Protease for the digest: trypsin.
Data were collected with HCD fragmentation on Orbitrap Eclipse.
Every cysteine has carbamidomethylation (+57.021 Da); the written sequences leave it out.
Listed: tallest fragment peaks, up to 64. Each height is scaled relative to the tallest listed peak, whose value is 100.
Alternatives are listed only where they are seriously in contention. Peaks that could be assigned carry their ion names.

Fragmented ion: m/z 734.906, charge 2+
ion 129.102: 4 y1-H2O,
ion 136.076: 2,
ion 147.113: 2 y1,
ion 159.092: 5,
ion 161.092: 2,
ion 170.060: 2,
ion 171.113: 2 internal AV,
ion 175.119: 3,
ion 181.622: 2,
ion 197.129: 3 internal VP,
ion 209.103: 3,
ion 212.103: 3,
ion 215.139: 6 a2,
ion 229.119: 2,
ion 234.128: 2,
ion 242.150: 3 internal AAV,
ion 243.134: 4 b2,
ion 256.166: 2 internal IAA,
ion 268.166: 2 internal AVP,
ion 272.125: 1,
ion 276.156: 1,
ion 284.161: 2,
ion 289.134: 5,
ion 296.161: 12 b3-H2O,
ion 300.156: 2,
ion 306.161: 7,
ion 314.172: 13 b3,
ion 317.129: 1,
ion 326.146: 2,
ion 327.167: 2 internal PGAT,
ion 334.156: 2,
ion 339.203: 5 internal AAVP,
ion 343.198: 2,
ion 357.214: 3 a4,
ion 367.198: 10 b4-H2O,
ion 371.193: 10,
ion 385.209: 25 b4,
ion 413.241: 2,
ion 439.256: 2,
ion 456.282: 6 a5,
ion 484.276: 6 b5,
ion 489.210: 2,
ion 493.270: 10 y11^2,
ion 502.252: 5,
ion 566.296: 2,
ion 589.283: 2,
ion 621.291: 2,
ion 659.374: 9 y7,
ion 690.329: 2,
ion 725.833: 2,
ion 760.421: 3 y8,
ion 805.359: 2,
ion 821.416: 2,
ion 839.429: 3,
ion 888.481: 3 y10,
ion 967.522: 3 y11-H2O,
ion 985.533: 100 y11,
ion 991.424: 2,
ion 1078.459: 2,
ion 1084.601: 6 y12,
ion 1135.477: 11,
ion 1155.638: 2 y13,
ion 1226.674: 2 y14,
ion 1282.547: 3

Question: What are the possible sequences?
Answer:
#1 EIAAVPGATPAASSVK (99%)
Likely interfering peptide: WFGSGEDTSPEEK, charge 2, m/z 734.82; its peaks: y2 276.16, b2 334.16, y4 502.25, y5 589.28, y6 690.33, y7 805.36, y9 991.42, y10 1078.46, y11 1135.48, y12 1282.55